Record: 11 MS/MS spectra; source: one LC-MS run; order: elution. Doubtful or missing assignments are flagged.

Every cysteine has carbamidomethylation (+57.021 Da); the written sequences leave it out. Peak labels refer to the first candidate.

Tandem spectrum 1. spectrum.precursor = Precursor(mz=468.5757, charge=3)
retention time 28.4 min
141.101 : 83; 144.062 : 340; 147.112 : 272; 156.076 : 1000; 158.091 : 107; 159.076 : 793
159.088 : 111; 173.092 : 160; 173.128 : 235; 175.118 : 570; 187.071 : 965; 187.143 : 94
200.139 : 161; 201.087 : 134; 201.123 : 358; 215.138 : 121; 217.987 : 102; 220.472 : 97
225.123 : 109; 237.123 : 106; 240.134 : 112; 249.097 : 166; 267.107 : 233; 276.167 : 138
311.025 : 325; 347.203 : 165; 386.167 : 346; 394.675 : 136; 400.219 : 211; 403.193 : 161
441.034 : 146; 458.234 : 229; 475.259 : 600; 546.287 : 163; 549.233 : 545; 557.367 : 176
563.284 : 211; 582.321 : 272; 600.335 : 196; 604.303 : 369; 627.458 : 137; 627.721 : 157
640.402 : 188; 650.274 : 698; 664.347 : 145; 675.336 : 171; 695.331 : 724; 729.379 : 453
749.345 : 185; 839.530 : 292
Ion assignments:
- 175.12: y1 +R
- 276.17: y2 +T
- 347.20: y3 +A
- 475.26: y4 +Q
- 604.30: y5 +E
- 675.34: y6 +A
- 400.22: b3 +KQE[Methyl]
- 600.34: b5 +LS
- 729.38: b6 +E
- 158.09: y1-NH3
- 458.23: y4-NH3
- 240.13: b2-NH3
- 582.32: b5-H2O
Top candidate: KQE[Methyl]LSEAEQATR
ID confidence: 65%
Alternative assignments: K[Methyl]QELSEAEQATR, 20%
Species: Homo sapiens

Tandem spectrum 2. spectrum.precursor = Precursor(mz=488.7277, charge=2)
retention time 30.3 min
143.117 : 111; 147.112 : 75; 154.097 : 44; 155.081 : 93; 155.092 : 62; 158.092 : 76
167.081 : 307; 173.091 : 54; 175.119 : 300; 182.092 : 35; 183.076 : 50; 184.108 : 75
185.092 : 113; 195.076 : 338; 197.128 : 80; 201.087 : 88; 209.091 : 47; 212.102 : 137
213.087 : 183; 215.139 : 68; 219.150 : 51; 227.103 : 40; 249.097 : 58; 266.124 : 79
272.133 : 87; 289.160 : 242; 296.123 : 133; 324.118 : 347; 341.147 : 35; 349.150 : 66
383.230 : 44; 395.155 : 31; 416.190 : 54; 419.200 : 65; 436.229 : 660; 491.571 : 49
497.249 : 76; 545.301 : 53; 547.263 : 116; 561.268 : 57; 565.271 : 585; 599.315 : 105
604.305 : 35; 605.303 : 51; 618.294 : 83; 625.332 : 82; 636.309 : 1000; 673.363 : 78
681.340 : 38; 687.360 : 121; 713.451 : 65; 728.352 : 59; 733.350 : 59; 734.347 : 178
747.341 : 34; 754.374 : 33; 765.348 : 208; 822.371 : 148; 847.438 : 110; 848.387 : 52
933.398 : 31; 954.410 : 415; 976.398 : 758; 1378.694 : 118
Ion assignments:
- 175.12: y1 +R
- 289.16: y2 +N
- 436.23: y3 +F
- 565.27: y4 +E
- 636.31: y5 +A
- 765.35: y6 +E
- 822.37: y7 +G
- 155.08: b1 +[Delta:H(2)C(2)]-Q
- 212.10: b2 +G
- 341.15: b3 +E
- 158.09: y1-NH3
- 272.13: y2-NH3
- 419.20: y3-NH3
- 547.26: y4-H2O
- 618.29: y5-H2O
- 747.34: y6-H2O
- 195.08: b2-NH3
- 324.12: b3-NH3
- 395.16: b4-NH3
- 184.11: a2
- 173.09: EA-CO internal
- 183.08: EA-H2O internal
- 201.09: EA internal
Top candidate: [Delta:H(2)C(2)]-QGEAEFNR
ID confidence: 85%
Mods: an acetaldehyde adduct on the N-terminus
Monoisotopic mass: 975.4410 Da
Intensity explained: 53%
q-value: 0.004
Species: Homo sapiens
Order not shown by the fragments: none

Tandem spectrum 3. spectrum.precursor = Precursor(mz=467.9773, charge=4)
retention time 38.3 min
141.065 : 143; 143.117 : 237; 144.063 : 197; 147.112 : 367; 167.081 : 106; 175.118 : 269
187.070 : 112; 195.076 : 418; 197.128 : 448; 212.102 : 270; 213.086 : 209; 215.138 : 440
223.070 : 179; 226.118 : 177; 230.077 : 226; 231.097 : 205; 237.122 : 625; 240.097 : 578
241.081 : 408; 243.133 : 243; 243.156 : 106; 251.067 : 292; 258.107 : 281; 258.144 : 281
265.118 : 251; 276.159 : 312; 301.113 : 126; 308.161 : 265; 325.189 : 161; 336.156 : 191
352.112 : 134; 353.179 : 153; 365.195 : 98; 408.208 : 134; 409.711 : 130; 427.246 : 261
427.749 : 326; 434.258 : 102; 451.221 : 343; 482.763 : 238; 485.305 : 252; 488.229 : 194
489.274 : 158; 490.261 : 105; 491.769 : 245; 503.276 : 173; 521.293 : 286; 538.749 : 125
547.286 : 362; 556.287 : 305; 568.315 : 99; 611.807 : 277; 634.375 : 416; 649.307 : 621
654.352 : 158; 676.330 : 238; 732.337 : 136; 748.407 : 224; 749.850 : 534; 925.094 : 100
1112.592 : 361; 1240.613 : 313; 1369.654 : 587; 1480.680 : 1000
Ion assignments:
- 147.11: y1 +K
- 503.28: y4 +NLE
- 427.25: y7++ +AK[Methyl]H
- 491.77: y8++ +E
- 556.29: y9++ +E
- 1240.61: y10 +E
- 1369.65: y11 +E
- 749.85: y12++ +E
- 258.11: b2 +EQ
- 258.14: y2-H2O
- 482.76: y8-H2O++
- 547.29: y9-H2O++
- 611.81: y10-H2O++
- 676.33: y11-H2O++
- 240.10: b2-H2O
- 241.08: b2-NH3
- 353.18: b3-H2O
- 365.20: HNL internal
Top candidate: EQLEEEEEAK[Methyl]HNLEK
ID confidence: 50%

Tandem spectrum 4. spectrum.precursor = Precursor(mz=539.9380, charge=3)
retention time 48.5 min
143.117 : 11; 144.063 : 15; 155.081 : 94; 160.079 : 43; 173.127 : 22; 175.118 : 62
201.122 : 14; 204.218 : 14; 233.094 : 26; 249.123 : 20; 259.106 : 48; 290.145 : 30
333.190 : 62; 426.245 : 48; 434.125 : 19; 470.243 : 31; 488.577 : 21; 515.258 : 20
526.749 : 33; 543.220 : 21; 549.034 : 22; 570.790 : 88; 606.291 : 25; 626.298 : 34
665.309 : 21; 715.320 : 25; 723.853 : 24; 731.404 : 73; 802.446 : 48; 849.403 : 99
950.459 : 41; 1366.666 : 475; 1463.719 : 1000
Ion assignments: no ion series assigned
Top candidate: unidentified

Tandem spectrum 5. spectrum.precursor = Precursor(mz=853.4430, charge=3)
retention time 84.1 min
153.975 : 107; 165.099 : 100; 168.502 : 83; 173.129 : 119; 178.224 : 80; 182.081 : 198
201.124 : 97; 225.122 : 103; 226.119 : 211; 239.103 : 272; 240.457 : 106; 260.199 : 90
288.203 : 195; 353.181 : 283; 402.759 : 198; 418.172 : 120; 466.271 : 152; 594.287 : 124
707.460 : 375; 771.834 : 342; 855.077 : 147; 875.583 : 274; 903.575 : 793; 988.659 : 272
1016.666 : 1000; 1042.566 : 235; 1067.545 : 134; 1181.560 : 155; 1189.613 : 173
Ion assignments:
- 182.08: y1 +Y
- 239.10: y2 +G
- 771.83: y14++
- 707.46: b7
- 402.76: b8++ +P
- 903.58: b9 +V
- 1016.67: b10 +L
- 875.58: a9
- 226.12: PGA internal
Top candidate: RPGIIVAPVLPGAYQQSHSQGYGY
ID confidence: 90%
Mods: none
Monoisotopic mass: 2557.3078 Da
Intensity explained: 56%
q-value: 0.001
Species: Homo sapiens
Order not shown by the fragments: R1-A7, P11-Y22

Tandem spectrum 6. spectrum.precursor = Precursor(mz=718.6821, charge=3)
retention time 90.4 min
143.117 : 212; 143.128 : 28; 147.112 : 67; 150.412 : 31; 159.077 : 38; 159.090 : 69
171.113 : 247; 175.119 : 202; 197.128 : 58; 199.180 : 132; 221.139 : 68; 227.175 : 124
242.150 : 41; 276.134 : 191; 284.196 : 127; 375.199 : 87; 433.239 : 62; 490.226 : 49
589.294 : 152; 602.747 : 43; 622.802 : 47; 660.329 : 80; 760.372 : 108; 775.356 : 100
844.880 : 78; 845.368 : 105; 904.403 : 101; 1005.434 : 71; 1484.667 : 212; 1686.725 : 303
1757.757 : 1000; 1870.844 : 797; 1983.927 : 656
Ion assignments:
- 175.12: y1 +R
- 1484.67: y12
- 1686.73: y14 +SD
- 1757.76: y15 +A
- 1870.84: y16 +L
- 1983.93: y17 +L
- 171.11: b2 +AV
- 284.20: b3 +L
- 143.12: a2
- 159.08: AS internal
- 199.18: LL-CO internal
- 227.18: LL internal
Top candidate: AVLLASDAQECTLEEVVER with a sodium ion in place of a proton (+21.982 Da) (unlocalised)
ID confidence: 40%

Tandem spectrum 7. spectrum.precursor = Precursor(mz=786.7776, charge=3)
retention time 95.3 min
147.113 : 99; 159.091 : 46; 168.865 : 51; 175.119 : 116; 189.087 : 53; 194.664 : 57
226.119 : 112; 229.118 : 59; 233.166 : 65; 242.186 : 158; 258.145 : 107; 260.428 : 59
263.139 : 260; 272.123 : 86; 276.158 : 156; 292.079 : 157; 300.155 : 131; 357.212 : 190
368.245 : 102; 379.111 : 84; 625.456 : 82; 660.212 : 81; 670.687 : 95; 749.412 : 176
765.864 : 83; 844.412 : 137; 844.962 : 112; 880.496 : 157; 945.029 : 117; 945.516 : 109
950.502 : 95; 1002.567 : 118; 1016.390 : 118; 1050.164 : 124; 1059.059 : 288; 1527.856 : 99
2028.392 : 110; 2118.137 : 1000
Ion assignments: no ion series assigned
Top candidate: no confident match

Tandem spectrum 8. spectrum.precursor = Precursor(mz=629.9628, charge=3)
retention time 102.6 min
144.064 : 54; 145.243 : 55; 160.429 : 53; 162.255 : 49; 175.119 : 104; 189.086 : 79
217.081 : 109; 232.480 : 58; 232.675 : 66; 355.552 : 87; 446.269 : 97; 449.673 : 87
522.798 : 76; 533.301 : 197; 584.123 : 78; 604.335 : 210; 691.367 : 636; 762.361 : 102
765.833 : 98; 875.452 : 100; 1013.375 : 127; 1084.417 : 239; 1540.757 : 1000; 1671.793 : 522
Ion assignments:
- 175.12: y1 +R
- 446.27: y4 +LGT
- 533.30: y5 +S
- 604.34: y6 +A
- 691.37: y7 +S
- 1540.76: y15
- 1671.79: y16 +M
- 217.08: b2 +DT
- 1013.38: b9
- 1084.42: b10 +A
- 762.36: y15-NH3++
- 189.09: a2
Top candidate: DTMSDQALEALSASLGTR with a sodium ion in place of a proton (+21.982 Da) (unlocalised)
ID confidence: 90%
Species: Homo sapiens

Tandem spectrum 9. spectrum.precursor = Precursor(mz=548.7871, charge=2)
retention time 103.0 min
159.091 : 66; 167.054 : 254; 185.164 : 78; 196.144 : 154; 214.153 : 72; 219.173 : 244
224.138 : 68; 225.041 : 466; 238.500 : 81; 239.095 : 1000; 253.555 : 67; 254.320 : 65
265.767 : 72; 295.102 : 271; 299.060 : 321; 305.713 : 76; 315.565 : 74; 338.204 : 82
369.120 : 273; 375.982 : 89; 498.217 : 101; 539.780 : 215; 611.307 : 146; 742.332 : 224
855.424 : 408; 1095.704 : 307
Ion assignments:
- 498.22: y4
- 611.31: y5 +L
- 742.33: y6 +M
- 855.42: y7 +L
- 224.14: b2-H2O
- 338.20: b3-NH3
- 214.15: a2
- 539.78: prec-H2O++
Top candidate: QLLMLQSLE + a sodium ion in place of a proton (+21.982 Da) (site open)
ID confidence: 90%
Species: Homo sapiens

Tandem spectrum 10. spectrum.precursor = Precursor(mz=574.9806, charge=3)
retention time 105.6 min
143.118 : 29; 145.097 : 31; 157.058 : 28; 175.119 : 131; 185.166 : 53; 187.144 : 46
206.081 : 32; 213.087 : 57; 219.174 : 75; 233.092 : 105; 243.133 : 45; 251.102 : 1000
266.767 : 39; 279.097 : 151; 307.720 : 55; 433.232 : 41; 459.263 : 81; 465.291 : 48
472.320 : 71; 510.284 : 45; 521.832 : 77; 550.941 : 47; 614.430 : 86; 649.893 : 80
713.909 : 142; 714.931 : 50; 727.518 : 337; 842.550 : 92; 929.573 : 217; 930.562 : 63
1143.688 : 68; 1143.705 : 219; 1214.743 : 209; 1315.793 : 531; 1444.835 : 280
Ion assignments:
- 175.12: y1 +R
- 472.32: y4 +ALI
- 614.43: y5 +K[Methyl]
- 307.72: y5++
- 727.52: y6 +I
- 842.55: y7 +D
- 929.57: y8 +S
- 465.29: y8++
- 521.83: y9++ +L
- 1143.71: y10 +T
- 1214.74: y11 +A
- 1315.79: y12 +T
- 1444.84: y13 +E
- 279.10: b2 +DY
- 649.89: y12-NH3++
- 713.91: y13-H2O++
- 251.10: a2
Top candidate: DYETATLSDIK[Methyl]ALIR
ID confidence: 90%
Mods: methylation on K11
Monoisotopic mass: 1721.9200 Da
Intensity explained: 80%
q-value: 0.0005
Species: Homo sapiens
Order not shown by the fragments: D1-Y2, A12-I14

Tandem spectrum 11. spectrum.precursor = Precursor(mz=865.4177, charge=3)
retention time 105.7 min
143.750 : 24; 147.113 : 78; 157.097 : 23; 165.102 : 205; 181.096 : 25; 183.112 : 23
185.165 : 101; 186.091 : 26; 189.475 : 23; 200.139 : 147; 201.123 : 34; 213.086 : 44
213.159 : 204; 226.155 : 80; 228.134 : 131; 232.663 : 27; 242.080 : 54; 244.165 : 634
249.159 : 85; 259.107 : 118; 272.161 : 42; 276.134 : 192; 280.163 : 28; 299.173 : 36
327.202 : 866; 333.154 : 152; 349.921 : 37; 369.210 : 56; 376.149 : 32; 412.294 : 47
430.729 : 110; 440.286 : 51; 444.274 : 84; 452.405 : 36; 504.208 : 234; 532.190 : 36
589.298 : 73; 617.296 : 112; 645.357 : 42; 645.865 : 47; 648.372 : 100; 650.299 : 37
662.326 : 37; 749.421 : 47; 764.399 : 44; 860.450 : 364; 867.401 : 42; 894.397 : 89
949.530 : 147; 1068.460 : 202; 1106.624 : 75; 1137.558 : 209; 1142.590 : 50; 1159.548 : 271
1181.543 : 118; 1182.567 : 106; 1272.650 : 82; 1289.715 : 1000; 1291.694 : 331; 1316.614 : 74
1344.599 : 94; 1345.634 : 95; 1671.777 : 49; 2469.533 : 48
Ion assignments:
- 147.11: y1 +K
- 244.17: y2 +P
- 648.37: y6
- 860.45: y8 +PD
- 430.73: y8++
- 1137.56: y11 +GGY
- 276.13: b2 +FQ
- 333.15: b3 +G
- 1068.46: b9
- 1181.54: b10 +L
- 1344.60: b11 +Y
- 226.16: y2-H2O
- 259.11: b2-NH3
- 1316.61: a11
- 228.13: LGG internal
- 299.17: QGL internal
- 376.15: YPD internal
- 504.21: PDYGA internal
- 617.30: PDYGAI internal
Top candidate: FQGLDLNEELYLGGYPDYGAIPK and a sodium ion in place of a proton (+21.982 Da), position not fixed by the fragments
ID confidence: 40%

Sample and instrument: The sample derives from Homo sapiens. Protease for the digest: trypsin. Data acquired on Q Exactive.